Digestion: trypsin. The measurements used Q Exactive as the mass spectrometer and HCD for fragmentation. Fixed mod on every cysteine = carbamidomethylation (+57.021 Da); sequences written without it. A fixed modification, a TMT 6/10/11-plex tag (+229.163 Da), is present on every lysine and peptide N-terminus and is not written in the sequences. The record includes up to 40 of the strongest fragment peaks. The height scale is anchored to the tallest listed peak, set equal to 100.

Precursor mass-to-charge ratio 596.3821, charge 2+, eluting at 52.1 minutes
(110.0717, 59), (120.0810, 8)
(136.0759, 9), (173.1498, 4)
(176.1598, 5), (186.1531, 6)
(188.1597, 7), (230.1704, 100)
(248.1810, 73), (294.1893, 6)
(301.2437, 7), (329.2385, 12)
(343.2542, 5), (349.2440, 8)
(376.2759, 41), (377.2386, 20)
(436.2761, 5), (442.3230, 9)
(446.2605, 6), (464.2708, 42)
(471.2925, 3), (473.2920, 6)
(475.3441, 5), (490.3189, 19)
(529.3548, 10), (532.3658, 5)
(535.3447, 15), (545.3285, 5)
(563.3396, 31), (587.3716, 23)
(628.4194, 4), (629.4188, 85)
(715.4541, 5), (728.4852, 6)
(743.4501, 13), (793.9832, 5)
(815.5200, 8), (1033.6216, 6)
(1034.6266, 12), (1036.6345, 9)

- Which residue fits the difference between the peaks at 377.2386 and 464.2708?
  Subtraction gives 87.0322, which matches the residue mass of serine (S) (87.0320).

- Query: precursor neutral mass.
  1190.750 Da, which is the difference m/z − 1.00728 multiplied by 2.

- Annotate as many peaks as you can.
  whole tag: 230.1704
y4: 629.4188
b2: 464.2708
y1: 376.2759
b3: 563.3396
precursor-H2O²⁺: 587.3716
b1: 377.2386
a3: 535.3447
y6: 815.5200
a1: 349.2440
imm(F): 120.0810
b2-H2O: 446.2605
y5: 728.4852
y3: 532.3658
y2: 475.3441
b3-H2O: 545.3285
a2: 436.2761

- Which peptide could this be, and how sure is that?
  FSVPGVK, near certain, 99%